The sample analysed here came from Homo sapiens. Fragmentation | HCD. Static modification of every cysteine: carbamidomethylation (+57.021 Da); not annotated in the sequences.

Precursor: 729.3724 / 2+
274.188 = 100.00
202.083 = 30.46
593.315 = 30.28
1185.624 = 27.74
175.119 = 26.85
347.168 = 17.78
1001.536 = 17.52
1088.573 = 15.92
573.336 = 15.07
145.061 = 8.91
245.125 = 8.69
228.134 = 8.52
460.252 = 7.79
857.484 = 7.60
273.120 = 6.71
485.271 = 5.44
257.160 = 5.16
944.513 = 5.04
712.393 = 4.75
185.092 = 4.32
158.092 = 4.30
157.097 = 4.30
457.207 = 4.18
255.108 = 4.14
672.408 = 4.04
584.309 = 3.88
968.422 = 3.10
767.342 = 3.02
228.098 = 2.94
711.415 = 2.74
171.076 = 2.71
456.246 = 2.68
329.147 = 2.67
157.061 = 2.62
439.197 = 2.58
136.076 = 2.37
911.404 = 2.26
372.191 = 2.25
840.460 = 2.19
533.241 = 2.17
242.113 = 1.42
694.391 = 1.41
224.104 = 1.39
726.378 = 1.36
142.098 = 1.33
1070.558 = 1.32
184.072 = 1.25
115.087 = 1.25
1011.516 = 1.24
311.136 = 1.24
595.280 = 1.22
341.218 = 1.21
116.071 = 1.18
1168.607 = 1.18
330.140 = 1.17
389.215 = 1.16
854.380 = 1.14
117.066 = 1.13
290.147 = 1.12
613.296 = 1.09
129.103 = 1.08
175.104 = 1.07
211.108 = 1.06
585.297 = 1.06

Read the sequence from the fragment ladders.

A precursor at m/z 729.3724 with charge 2+ means a neutral mass of 1456.730 Da.

y ions read from the C-terminal end; the starting point is water plus a proton (19.018):
y1 175.119: +156.101 = R
y2 290.147: +115.028 = D
y3 347.168: +57.021 = G
y4 460.252: +113.084 = L/I
y5 573.336: +113.084 = L/I
y6 672.408: +99.072 = V
y8 857.484: +185.076 = perhaps A + N, or G + Q (order unknown)
y9 944.513: +87.029 = S
y10 1001.536: +57.023 = G
y11 1088.573: +87.037 = S
y12 1185.624: +97.051 = P
The whole peptide (MH+) lies 272.11 above the last y ion, matching residues not identified by this step

b ions read from the N-terminal end; the starting point is a proton (1.007):
b2 145.061: +144.054 = perhaps G + S (order unknown)
b3 202.083: +57.022 = G
b4 273.120: +71.037 = A
b6 457.207: +184.087 = perhaps P + S (order unknown)
b? 1168.607: +711.400 = residues not identified by this step
Gap from the last b ion to MH+ - H2O: 271.12 = perhaps D + R (order unknown)

That gives [144.054]GAPSGS[185.076]VLLGDR; these steps do not settle the rest. Mass does not tell L from I, so L stands for either.

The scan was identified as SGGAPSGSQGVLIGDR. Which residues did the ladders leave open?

- SG: calculated 144.053, observed 144.054
- QG: calculated 185.080, observed 185.076
Total: 1456.727 Da calculated, 1456.730 Da from the precursor.

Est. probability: 99%
Interpreted peaks: 117.066 (a2) | 129.103 (internal GV-28) | 145.061 (b2) | 157.097 (internal GV) | 158.092 (y1-17) | 175.119 (y1) | 184.072 (b3-18) | 185.092 (internal PS) | 202.083 (b3) | 224.104 (internal PSG-18) | 242.113 (internal PSG) | 245.125 (a4) | 255.108 (b4-18) | 273.120 (b4) | 290.147 (y2) | 329.147 (internal PSGS) | 330.140 (y3-17) | 347.168 (y3) | 372.191 (internal SQGV) | 439.197 (b6-18) | 457.207 (b6) | 460.252 (y4) | 573.336 (y5) | 584.309 (y12-18^2+) | 593.315 (y12^2+) | 672.408 (y6) | 711.415 (y7-18) | 712.393 (y7-17) | 840.460 (y8-17) | 857.484 (y8) | 944.513 (y9) | 1001.536 (y10) | 1070.558 (y11-18) | 1088.573 (y11) | 1168.607 (b14) | 1185.624 (y12)